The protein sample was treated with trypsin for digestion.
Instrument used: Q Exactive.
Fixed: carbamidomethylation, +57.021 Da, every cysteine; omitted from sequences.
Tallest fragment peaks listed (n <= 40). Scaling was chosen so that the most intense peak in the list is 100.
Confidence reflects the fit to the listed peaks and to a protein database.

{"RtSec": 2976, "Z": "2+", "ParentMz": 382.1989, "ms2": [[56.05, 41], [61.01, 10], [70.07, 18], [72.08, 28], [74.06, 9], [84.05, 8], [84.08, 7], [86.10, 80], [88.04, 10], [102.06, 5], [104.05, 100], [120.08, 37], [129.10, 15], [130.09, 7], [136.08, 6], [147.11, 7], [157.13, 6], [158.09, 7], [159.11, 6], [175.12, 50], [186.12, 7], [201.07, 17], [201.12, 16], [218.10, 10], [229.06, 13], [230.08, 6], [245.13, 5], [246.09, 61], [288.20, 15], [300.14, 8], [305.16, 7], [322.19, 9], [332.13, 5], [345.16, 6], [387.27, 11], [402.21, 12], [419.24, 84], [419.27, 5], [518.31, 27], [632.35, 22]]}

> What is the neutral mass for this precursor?
The m/z less the proton mass (1.00728), all multiplied by 2, is 762.383 Da.

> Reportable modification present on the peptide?
Negative.

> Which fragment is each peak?
175.12 (y1 +R); 288.20 (y2 +L); 419.24 (y3 +M); 518.31 (y4 +V); 632.35 (y6 +GG); 246.09 (b3 +MGG); 345.16 (b4 +V); 158.09 (y1-NH3); 402.21 (y3-NH3); 218.10 (a3); 72.08 (imm V); 86.10 (imm L/I); 104.05 (imm M)

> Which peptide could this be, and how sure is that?
MGGVMLR [high]

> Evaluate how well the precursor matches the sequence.
theoretical_mz=382.2013; error=-6.3 ppm.

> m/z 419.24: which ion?
The ion y3 gives the peak at m/z 419.24; it corresponds to the last 3 residues (MLR), charge 1+.

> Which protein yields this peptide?
Glucocorticoid modulatory element binding protein 1 (gmeb1, A0A8C4F8J2), residues 128 to 134.

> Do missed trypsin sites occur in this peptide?
There are none.